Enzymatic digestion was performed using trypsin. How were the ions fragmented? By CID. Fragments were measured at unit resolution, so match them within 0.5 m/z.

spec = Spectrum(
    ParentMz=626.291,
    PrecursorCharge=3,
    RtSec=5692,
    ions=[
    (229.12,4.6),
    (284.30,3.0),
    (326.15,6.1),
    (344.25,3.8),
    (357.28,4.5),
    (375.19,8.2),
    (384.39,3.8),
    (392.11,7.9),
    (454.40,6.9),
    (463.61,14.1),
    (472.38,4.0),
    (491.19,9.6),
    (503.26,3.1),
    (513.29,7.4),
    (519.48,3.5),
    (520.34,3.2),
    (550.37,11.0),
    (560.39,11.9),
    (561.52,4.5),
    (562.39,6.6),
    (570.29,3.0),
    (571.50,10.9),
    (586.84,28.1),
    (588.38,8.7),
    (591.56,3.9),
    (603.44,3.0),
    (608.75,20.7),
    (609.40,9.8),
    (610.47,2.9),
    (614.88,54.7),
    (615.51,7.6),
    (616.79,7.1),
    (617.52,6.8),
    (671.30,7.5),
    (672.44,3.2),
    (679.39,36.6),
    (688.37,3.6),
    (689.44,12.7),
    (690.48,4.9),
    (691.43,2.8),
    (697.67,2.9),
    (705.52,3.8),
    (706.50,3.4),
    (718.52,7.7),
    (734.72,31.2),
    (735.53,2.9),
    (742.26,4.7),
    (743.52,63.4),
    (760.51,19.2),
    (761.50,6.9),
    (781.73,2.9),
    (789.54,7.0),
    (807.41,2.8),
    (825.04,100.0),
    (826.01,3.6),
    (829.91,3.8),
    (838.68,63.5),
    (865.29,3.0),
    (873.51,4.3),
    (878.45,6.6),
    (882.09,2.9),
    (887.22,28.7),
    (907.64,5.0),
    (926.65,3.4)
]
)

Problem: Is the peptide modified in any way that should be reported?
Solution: Affirmative: a heavy SILAC label on R16.

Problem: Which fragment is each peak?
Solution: y3 +GDR[Label:13C(6)15N(4)] (357.28), y4 +D (472.38), y5 +V (571.50), y6 +F (718.52), y8 +HA (926.65), y10++ +FV (586.84), y12++ +NA (679.39), y13++ +Q (743.52), y14++ +Y (825.04), y14+++ (550.37), y15++ +N (882.09), y15+++ (588.38), b2 +NN (229.12), b6 (705.52), y13-H2O++ (734.72), b3-NH3 (375.19)

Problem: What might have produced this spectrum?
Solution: NNYQNAFVHAFVDGDR[Label:13C(6)15N(4)], probability 99%

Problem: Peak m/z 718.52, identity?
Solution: That peak, m/z 718.52, is y6: the last 6 residues (FVDGDR), charge 1+.